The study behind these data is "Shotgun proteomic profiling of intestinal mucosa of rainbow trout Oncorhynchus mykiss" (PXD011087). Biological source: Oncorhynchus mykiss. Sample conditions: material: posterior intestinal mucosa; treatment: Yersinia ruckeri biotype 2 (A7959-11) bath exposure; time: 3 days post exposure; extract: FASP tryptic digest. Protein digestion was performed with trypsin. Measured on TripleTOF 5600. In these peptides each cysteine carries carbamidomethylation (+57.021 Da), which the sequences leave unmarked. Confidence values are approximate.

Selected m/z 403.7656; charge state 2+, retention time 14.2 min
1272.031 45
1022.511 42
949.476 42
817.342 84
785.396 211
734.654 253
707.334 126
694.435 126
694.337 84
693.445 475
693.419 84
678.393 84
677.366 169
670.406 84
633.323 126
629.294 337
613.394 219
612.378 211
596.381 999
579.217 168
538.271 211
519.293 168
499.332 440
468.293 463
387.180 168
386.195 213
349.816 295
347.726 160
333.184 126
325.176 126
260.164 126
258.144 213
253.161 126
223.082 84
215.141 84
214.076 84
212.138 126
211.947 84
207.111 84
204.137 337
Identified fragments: y4 = 499.332 | y5 = 596.381 | y6 = 693.445
Assignment: IPPPVRK, probability 0.90
Modified residues: none; Chemical formula: C38H67N11O8; Theoretical neutral mass: 805.5174 Da; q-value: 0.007; Measured neutral mass: 805.517 Da